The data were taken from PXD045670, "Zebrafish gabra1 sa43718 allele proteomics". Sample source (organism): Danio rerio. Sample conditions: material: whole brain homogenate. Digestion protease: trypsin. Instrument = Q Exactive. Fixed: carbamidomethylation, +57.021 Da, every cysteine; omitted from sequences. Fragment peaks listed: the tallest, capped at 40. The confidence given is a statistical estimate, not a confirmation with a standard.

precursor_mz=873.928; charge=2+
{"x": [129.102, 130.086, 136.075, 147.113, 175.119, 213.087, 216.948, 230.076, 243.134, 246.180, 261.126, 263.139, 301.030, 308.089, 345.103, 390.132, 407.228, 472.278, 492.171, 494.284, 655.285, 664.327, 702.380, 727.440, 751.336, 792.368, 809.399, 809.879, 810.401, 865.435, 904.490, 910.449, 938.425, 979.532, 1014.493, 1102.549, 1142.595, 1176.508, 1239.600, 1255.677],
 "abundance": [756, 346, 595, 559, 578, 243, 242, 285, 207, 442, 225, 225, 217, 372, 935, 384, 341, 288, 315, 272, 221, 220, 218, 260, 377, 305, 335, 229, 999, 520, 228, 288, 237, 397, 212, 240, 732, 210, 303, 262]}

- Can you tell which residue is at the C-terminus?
  Lysine [K].

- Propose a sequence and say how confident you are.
    DNDFIYHDRVPEVK [99%]

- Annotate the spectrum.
  129.102 y1-H2O+; 130.086 y1-NH3+; 136.075 imm. Y; 147.113 y1+; 230.076 b2+; 246.180 y2+; 345.103 b3+; 472.278 y4+; 492.171 b4+; 727.440 y6+; 751.336 b12++; 792.368 b13-NH3++; 979.532 y8+; 1142.595 y9+; 1176.508 b9+; 1255.677 y10+

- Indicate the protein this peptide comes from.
  Programmed cell death 6-interacting protein (pdcd6ip, A0A8M2B6D5), residues 316 to 329.